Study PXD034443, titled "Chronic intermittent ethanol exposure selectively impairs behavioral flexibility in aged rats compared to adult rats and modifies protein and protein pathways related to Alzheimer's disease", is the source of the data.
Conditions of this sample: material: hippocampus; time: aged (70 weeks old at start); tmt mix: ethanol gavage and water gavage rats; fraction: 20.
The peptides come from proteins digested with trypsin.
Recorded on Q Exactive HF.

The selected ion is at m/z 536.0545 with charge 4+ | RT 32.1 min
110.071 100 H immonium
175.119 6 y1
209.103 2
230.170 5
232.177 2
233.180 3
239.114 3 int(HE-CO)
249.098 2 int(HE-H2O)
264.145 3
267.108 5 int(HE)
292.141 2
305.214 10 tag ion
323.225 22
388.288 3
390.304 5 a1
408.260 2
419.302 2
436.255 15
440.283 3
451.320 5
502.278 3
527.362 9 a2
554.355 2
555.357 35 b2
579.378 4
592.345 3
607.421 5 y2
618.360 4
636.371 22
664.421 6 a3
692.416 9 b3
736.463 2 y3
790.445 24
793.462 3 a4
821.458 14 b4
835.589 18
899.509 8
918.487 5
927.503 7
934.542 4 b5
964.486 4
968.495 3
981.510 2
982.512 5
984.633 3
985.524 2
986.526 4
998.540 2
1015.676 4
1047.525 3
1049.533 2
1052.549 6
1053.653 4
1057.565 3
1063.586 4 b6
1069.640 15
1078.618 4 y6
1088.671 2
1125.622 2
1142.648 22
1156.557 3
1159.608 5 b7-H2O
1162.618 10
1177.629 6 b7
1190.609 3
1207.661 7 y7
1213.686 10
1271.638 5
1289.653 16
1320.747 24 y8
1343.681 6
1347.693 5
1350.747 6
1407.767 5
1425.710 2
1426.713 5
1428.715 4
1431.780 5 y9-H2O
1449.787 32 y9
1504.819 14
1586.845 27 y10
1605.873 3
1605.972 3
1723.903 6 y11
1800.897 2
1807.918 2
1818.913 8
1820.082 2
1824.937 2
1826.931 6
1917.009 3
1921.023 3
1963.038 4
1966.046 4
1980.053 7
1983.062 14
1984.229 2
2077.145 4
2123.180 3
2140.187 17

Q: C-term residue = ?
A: R, arginine.

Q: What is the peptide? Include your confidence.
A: (+304.21)-LHHELENVEEK(+304.21)R, probability 99%

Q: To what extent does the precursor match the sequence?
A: The calculated m/z is 536.0544, so the error is +0.1 ppm.

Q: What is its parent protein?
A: MTCL family member 3 (Mtcl3, A0ABK0L8H3), residues 448 to 459.

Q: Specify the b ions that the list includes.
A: b2, b3, b4, b5, b6 and b7.